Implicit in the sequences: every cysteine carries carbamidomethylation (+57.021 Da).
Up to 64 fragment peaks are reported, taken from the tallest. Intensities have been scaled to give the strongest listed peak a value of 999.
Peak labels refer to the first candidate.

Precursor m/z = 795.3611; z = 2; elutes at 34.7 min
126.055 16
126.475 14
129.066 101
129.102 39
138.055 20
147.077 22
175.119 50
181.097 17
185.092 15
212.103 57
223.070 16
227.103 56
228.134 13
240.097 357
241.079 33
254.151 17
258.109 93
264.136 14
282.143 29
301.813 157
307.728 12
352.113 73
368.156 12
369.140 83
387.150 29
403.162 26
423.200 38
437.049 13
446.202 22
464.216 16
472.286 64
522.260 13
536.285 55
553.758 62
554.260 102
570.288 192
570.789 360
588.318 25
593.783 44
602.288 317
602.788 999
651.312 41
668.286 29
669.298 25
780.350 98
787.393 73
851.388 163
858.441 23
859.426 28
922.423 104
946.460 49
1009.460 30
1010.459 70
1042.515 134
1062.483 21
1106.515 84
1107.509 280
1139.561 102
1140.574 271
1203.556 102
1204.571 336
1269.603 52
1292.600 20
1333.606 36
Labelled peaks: y_1+ (175.119) | b_2-H2O+ (240.097) | b_2-NH3+ (241.079) | b_2+ (258.109) | internal-PPS-H2O (264.136) | internal-PPS (282.143) | b_3-H2O+ (369.140) | b_3+ (387.150) | y_3+ (423.200) | y_4-CH4SO+ (472.286) | y_4+ (536.285) | y_10++ (553.758) | y_11-CH4SO++ (570.288) | y_11++ (602.288) | y_5+ (651.312) | b_6+ (668.286) | y_6+ (780.350) | y_7-CH4SO+ (787.393) | y_7+ (851.388) | y_8+ (922.423) | y_9+ (1009.460) | y_10-CH4SO+ (1042.515) | y_10+ (1106.515) | y_11-CH4SO+ (1139.561) | y_11+ (1203.556)
Leading candidate: EQEPPSAAEDITM(ox)R
Conf.: 0.99
Not ruled out: -
Modified residues: oxidation on M13
Molecular formula: C64H104N18O27S
Backbone bonds with an ion: 11 of 13
Protein's organism: Sordaria macrospora
Order taken from the database: E1-Q2, T12-M13

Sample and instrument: The specimen is from Sordaria macrospora. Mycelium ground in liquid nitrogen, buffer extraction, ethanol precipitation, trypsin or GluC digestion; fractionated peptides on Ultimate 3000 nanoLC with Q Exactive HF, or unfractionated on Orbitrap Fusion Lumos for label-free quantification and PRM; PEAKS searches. Recorded for this sample: strain: R19027 (wild type); genotype: wild type; genome: PRJNA391581; material: mycelium; time: 7 days; medium: BMM liquid medium; method: trypsin digestion, pH 8. Enzyme used for proteolysis: trypsin.